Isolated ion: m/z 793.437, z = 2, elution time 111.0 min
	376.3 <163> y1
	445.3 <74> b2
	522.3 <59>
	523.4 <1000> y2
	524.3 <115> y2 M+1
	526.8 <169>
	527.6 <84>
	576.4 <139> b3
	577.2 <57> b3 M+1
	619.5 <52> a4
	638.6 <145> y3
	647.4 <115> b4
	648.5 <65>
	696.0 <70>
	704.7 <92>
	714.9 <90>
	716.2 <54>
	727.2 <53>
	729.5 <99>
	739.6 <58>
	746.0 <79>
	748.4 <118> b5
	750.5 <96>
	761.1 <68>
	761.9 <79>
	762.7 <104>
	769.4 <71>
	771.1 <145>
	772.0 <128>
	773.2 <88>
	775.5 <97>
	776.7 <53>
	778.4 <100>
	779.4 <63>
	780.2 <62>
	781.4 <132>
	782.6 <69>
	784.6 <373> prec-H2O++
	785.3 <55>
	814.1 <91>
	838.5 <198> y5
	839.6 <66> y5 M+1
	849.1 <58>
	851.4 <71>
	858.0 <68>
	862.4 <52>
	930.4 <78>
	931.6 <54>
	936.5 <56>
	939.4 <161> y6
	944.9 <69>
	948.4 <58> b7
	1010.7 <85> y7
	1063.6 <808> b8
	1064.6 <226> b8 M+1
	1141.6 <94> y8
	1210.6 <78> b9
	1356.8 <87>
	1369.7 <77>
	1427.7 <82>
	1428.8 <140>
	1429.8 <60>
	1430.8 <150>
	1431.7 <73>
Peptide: [+229.1629]-SQMATSLDFK[+229.1629]
Match probability: 99%
Other contenders: -
PTMs: a TMT 6/10/11-plex tag on the N-terminus and a TMT 6/10/11-plex tag on K10
Chemical formula: C64[13C]8H118N14[15N]2O21S
Theoretical neutral mass: 1584.8587 Da
Intensity explained: 53%
Backbone bonds with an ion: 7 of 9
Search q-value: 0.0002
Protein's organism: Homo sapiens

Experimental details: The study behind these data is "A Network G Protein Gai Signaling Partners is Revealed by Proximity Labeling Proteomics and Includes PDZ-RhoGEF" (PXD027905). The biological source of the sample is Homo sapiens. Protease used: trypsin. The measurements used Orbitrap Fusion as the mass spectrometer and CID for fragmentation. Low-resolution MS/MS; allow 0.5 m/z on fragment masses.